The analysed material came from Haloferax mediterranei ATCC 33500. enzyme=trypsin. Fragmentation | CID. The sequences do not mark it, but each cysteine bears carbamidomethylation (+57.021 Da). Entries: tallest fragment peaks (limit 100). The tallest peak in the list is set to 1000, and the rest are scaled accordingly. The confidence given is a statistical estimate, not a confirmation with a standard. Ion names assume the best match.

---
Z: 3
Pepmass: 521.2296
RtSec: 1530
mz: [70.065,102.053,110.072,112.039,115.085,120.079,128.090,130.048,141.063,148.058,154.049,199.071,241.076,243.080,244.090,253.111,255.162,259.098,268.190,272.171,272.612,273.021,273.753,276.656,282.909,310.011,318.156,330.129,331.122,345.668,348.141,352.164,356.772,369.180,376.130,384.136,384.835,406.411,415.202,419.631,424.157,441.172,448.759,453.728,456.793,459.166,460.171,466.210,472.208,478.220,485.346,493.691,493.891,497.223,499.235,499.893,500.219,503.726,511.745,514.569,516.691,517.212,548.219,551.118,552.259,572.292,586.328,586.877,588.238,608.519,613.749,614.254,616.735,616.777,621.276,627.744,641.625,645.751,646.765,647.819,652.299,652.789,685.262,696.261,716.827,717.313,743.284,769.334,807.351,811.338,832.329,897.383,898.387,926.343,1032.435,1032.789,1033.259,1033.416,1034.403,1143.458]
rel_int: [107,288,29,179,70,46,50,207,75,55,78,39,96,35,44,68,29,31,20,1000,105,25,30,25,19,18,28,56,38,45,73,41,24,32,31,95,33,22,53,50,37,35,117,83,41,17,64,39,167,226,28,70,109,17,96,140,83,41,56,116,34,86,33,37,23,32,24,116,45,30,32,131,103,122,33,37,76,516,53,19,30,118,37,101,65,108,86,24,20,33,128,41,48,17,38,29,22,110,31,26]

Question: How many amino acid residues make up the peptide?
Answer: Number of residues: 12.

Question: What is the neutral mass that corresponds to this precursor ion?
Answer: Take the m/z, subtract 1.00728, multiply what remains by 3, and you get 1560.667 Da.

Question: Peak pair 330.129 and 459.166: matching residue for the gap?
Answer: For a gap of 129.037, the match is glutamate (E), with residue mass 129.043.

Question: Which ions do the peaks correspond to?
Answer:
- 272.171: y2
- 645.751: b10^2
- 130.048: b1
- 499.893: prec-CH4SO^3
- 616.777: y9^2
- 70.065: imm. P
- 716.827: y11^2
- 330.129: b3
- 120.079: imm. F
- 345.668: y5^2
- 588.238: b9^2
- 652.299: y10^2
- 110.072: imm. H
- 552.259: y8^2
- 459.166: b4

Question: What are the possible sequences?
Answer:
1) (ac)-SEAEFHEM(ox)RDPR (firm, 99%)

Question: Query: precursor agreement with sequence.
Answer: The calculated m/z is 521.2282, so the error is +2.7 ppm.

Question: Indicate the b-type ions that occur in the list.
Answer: b1, b3, b4, b9 and b10.

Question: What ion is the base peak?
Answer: The signal at m/z 272.171 is annotated y2: the last 2 residues (PR), charge 1+.

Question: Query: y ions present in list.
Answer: y2, y5, y8, y9, y10 and y11.